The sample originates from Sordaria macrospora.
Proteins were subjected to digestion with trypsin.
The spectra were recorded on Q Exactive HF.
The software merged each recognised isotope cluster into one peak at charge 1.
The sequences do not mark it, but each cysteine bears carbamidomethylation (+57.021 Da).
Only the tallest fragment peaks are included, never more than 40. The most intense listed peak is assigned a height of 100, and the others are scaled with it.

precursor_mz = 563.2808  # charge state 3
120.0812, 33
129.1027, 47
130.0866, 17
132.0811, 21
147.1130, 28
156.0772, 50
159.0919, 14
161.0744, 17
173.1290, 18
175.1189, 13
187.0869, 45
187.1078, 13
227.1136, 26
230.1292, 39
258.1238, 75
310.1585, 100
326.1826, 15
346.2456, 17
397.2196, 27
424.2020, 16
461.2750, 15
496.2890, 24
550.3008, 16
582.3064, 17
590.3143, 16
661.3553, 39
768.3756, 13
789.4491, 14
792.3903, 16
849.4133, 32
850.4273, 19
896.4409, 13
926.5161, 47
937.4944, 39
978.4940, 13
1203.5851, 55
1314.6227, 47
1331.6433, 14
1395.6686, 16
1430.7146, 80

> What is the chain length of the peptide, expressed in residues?
Its length is 13 residues.

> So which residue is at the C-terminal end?
It is lysine (K).

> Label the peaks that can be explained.
147.1130 y1
346.2456 y3
461.2750 y4
590.3143 y5
661.3553 y6
792.3903 y7
849.4133 y8
1203.5851 y9
1331.6433 y10
1430.7146 y11
258.1238 b2
896.4409 b6
129.1027 y1-H2O
130.0866 y1-NH3
1314.6227 y10-NH3
230.1292 a2
582.3064 internal VQK[Biotin]
159.0919 W immonium

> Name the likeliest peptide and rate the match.
AWVQK[Biotin]GMAEDAKK [0.90]

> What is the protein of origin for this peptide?
Glutathione S-transferase (SMACR_04477, A0A8S9A1Q6), residues 243 to 255.